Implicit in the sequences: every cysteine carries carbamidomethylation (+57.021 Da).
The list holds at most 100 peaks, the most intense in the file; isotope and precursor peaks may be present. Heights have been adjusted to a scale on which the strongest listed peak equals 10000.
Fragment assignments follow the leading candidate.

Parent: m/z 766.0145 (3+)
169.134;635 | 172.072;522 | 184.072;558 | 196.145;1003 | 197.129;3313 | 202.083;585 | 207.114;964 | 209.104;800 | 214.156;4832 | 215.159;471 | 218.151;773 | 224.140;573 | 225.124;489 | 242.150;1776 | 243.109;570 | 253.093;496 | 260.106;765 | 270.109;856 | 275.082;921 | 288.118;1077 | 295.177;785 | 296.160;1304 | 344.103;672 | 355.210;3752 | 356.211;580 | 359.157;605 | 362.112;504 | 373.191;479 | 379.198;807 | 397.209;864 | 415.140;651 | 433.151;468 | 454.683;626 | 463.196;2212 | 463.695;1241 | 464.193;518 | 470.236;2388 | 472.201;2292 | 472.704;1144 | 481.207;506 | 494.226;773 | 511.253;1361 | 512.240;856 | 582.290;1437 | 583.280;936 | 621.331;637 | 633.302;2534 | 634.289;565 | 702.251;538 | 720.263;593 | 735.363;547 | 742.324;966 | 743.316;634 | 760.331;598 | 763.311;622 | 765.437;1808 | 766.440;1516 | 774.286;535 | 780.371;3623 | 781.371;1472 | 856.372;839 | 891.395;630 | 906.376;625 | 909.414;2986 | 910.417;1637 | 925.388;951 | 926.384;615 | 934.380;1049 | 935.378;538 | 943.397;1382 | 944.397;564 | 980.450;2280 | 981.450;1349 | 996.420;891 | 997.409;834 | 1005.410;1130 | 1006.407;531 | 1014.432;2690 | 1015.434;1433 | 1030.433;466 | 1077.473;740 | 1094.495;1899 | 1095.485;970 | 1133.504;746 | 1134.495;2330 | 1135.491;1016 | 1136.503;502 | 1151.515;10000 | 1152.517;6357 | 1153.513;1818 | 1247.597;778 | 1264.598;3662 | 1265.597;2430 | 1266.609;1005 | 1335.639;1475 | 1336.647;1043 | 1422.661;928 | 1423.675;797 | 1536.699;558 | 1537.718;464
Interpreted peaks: 218.151: y2 +AK, 355.210: y3 +H, 470.236: y4 +D, 633.302: y5 +Y, 780.371: y6 +F, 909.414: y7 +E, 980.450: y8 +A, 1094.495: y9 +N, 1151.515: y10 +G, 1264.598: y11 +I, 1335.639: y12 +A, 1422.661: y13 +S, 1536.699: y14 +N, 242.150: b2 +QI, 760.331: b7, 891.395: y7-H2O, 1077.473: y9-NH3, 1133.504: y10-H2O, 1134.495: y10-NH3, 224.140: b2-H2O, 225.124: b2-NH3, 295.177: b3-H2O, 296.160: b3-NH3, 397.209: b4-NH3, 511.253: b5-H2O, 512.240: b5-NH3, 582.290: b6-H2O, 742.324: b7-H2O, 856.372: b8-H2O, 943.397: b9-H2O, 1014.432: b10-H2O, 214.156: a2, 172.072: GN internal, 184.072: NS-H2O internal, 202.083: NS internal, 209.104: HA internal, 243.109: GNA internal, 253.093: DH internal, 270.109: ATD-H2O internal, 275.082: CN internal, 288.118: ATD internal, 344.103: CNS-H2O internal, 359.157: ATDA internal, 362.112: CNS internal, 433.151: ACNS internal, 215.159: a2 iso1, 356.211: y3 iso1, 781.371: y6 iso1, 910.417: y7 iso1, 944.397: b9-H2O iso1, 981.450: y8 iso1, 1015.434: b10-H2O iso1, 1135.491: y10-NH3 iso1, 1136.503: y10-NH3 iso2, 1152.517: y10 iso1, 1153.513: y10 iso2, 1265.597: y11 iso1, 1266.609: y11 iso2, 1336.647: y12 iso1, 1423.675: y13 iso1
Candidates:
- QIATDACNSAIGNAEFYDHAK, probability 99%
Molecular formula: C97H146N28O35S
Monoisotopic mass: 2295.0226 Da
Precursor mass error: -0.4 ppm
Explained intensity: 72%
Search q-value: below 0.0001
Protein match: Dynein light chain (FUG_LOCUS179067, A0A2H3H326)
Location: 13-33
Species: Gibberella zeae

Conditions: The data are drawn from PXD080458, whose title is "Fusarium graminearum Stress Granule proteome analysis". The sample comes from Fusarium graminearum. Sample conditions: extract: stress granule-enriched fraction. Protein cleavage by trypsin. MS used: Q Exactive.